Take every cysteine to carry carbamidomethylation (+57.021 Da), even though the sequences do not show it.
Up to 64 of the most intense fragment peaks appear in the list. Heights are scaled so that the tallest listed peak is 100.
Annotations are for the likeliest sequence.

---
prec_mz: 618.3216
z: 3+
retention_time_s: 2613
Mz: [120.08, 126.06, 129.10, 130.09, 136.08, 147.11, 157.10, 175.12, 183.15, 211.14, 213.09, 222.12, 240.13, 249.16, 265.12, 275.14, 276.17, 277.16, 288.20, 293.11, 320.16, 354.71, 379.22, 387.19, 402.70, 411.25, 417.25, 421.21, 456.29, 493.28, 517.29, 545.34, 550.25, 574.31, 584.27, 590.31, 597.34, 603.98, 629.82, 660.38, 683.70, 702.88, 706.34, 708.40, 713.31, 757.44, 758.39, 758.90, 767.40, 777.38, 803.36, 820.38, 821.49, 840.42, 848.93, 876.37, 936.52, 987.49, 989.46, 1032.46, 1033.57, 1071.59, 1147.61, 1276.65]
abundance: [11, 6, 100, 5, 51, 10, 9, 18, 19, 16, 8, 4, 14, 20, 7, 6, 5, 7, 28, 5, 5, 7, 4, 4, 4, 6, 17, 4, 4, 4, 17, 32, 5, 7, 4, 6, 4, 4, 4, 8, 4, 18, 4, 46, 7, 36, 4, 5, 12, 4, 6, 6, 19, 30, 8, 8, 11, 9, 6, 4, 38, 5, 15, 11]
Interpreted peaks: {"y1 +R": 175.12, "y2 +L": 288.20, "y3 +E": 417.25, "y4 +K": 545.34, "y5 +Y": 708.40, "y5(2+)": 354.71, "y6 +I": 821.49, "y6(2+)": 411.25, "y7 +D": 936.52, "y8 +P": 1033.57, "y8(2+)": 517.29, "y9 +N": 1147.61, "y9(2+)": 574.31, "y10 +E": 1276.65, "y11(2+) +K": 702.88, "y12(2+) +E": 767.40, "y13(2+) +Y": 848.93, "b1 +(+43.01)-L": 157.10, "b2 +Y": 320.16, "b5 +EKE": 706.34, "b6 +N": 820.38, "b8 +PD": 1032.46, "y10-18(2+)": 629.82, "y12-18(2+)": 758.39, "y13-17(2+)": 840.42, "b6-17": 803.36, "a1": 129.10, "a3": 421.21, "internal PD": 213.09, "internal IY-28": 249.16, "internal YE-28": 265.12, "internal IY": 277.16, "internal YE": 293.11, "internal EKE": 387.19, "internal YEKE": 550.25, "Imm-Y": 136.08, "y12-18(2+) iso1": 758.90}
Call: (+43.01)-LYEKENPDIYKELR
How sure: 99%
Runners-up: n/a
Modified residues: carbamylation on the N-terminus; Calculated monoisotopic mass: 1851.9367 Da; Intensity explained: 73%; Cleavages seen: 13 of 13; From protein: WW domain-binding protein 11 (WBP11, Q9Y2W2); Residues: 95-108; Organism: Homo sapiens; Order not fixed by the main ion series: none

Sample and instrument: The sample originates from Homo sapiens. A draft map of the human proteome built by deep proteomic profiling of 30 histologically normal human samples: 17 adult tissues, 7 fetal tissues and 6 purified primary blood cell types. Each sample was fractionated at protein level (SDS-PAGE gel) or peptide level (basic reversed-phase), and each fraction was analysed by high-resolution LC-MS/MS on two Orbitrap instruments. Experimental condition: clinical group: histologically normal; time: adult; material: natural killer cells; extract: basic reversed-phase peptide fractionation; method: basic reversed-phase fractionation, LTQ Orbitrap Elite; fraction: 24. Proteolysis was carried out with trypsin. Method used for fragmentation: HCD.